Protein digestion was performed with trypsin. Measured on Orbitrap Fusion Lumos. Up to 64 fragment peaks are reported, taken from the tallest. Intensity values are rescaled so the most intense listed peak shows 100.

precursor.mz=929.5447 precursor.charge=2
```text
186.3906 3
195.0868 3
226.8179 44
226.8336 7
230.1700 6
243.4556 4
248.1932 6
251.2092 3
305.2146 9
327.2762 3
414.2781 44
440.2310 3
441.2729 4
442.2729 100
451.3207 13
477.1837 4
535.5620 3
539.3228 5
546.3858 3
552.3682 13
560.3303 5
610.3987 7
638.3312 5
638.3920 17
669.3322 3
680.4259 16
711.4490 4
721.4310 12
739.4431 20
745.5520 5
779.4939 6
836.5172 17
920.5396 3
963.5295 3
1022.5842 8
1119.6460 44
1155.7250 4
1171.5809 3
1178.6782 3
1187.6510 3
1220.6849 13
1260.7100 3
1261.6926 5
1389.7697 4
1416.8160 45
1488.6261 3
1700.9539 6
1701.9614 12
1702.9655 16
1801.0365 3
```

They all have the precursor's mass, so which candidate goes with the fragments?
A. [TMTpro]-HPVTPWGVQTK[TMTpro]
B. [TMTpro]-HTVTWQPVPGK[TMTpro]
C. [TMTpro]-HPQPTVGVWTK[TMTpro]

Pick A, [TMTpro]-HPVTPWGVQTK[TMTpro]. The b and y ions that match come to 14 for A, 3 for B and 5 for C.

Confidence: confident, 99%
Peak assignments:
305.2146: tag ion
414.2781: a1
440.2310: internal-PWGV
442.2729: b1
451.3207: y1
539.3228: b2
552.3682: y2
560.3303: y7++
610.3987: a3
638.3312: internal-PVTPWG
638.3920: b3
669.3322: internal-PWGVQT
680.4259: y3
711.4490: a4
721.4310: b4-H2O
739.4431: b4
779.4939: y4
836.5172: y5
920.5396: p-H2O++
1022.5842: b6
1119.6460: y7
1220.6849: y8
1389.7697: b10-H2O
1416.8160: y10